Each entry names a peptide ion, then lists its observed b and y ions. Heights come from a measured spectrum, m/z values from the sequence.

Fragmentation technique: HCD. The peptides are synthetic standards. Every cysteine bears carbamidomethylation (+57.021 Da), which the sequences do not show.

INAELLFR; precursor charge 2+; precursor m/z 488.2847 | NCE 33
```
175.119|13.4 y1
228.134|38.5 b2
274.681|0.5 y4^2+
299.171|10.2 b3
322.187|13.6 y2
428.214|5.0 b4
431.743|0.5 y7^2+
435.271|27.5 y3
541.298|1.2 b5
548.355|62.1 y4
677.398|35.8 y5
748.435|100.0 y6
862.478|77.1 y7
```

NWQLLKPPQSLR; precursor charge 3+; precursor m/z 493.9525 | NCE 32
```
175.119|5.0 y1
288.203|0.9 y2
300.677|5.4 y5^2+
301.130|11.3 b2
349.203|47.4 y6^2+
375.235|2.7 y3
413.251|17.8 y7^2+
429.188|10.1 b3
469.793|3.8 y8^2+
503.294|2.9 y4
526.335|9.5 y9^2+
542.272|2.2 b4
590.364|11.2 y10^2+
600.346|18.1 y5
655.356|0.4 b5
683.404|0.8 y11^2+
697.399|100.0 y6
825.494|11.0 y7
938.578|7.2 y8
1051.662|1.4 y9
1179.721|0.4 y10
```

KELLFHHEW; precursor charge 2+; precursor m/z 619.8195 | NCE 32
```
205.097|57.0 y1
371.229|28.2 b3
453.253|31.9 b7^2+
471.199|100.0 y3
517.775|49.5 b8^2+
608.258|46.0 y4
631.381|13.5 b5
755.326|44.2 y5
768.440|80.2 b6
868.410|42.6 y6
905.499|30.7 b7
981.494|76.0 y7
1110.537|48.0 y8
```